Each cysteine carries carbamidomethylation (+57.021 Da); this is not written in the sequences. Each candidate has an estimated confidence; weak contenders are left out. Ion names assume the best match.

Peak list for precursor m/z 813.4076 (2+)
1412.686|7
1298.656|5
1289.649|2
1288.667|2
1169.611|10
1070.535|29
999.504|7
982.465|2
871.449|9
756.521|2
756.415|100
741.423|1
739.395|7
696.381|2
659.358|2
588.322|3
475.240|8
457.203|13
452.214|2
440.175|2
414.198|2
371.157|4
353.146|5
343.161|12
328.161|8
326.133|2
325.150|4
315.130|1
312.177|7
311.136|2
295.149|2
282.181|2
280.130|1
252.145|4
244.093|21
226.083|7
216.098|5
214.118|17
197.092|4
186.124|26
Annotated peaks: 312.177 -> y2 +HR; 475.240 -> y3 +Y; 588.322 -> y4 +L; 659.358 -> y5 +A; 756.415 -> y6 +P; 871.449 -> y7 +D; 999.504 -> y8 +Q; 1070.535 -> y9 +A; 1169.611 -> y10 +V; 1298.656 -> y11 +E; 1412.686 -> y12 +N; 214.118 -> b2 +NV; 328.161 -> b3 +N; 457.203 -> b4 +E; 295.149 -> y2-NH3; 739.395 -> y6-NH3; 982.465 -> y8-NH3; 197.092 -> b2-NH3; 311.136 -> b3-NH3; 440.175 -> b4-NH3; 186.124 -> a2; 216.098 -> int(NE-CO); 226.083 -> int(NE-H2O); 244.093 -> int(NE); 282.181 -> int(PAL); 315.130 -> int(AQD); 325.150 -> int(VNE-H2O); 343.161 -> int(VNE); 414.198 -> int(NEVA)
Top hit: NVNEVAQDPALYHR (confidence 99%)
Elemental formula: C70H108N22O23
Monoisotopic mass: 1624.7958 Da
Error: +3.0 ppm
Bonds covered: 11 of 13
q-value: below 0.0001
Protein: Uncharacterized protein (LMXM_11_0690, E9ANL4)
Protein positions: 33-46
Organism: Leishmania mexicana
Neutral mass: 1624.801 Da

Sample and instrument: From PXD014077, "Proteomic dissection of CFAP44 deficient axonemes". The sample analysed here came from Leishmania mexicana MHOM/GT/2001/U1103. Sample conditions: strain: MHOM/GT/2001/U1103 Cas9 T7; material: flagellar skeletons (axonemes) of promastigotes; genotype: parental (Cas9 T7); extract: detergent- and salt-insoluble flagellar skeleton fraction. The peptides come from proteins digested with trypsin. Acquisition: HCD on Q Exactive.